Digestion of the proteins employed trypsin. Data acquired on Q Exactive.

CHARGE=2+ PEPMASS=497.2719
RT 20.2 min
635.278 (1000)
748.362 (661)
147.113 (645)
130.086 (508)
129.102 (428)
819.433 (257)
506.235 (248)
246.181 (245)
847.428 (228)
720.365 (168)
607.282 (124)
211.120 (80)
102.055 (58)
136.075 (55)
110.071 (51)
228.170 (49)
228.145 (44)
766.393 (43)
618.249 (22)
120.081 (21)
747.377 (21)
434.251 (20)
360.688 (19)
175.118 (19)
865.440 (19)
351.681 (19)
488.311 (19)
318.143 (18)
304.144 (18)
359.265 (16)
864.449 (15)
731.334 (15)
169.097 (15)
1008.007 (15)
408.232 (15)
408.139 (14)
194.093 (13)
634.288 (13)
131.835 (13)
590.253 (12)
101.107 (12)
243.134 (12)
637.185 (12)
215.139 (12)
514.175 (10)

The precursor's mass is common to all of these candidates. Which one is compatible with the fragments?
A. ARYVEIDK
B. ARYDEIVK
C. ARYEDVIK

B, peptide ARYDEIVK.

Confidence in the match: 99%
Peak labels:
101.107: K immonium
102.055: E immonium
129.102: y1-18
130.086: y1-17
136.075: Y immonium
147.113: y1
211.120: b2-17
215.139: internal-EI-28
228.145: b2
228.170: y2-18
243.134: internal-EI
246.181: y2
318.143: b5^2+
359.265: y3
408.139: internal-YDE
488.311: y4
506.235: b4
607.282: a5
618.249: b5-17
635.278: b5
720.365: a6
731.334: b6-17
748.362: b6
766.393: y6
819.433: a7
847.428: b7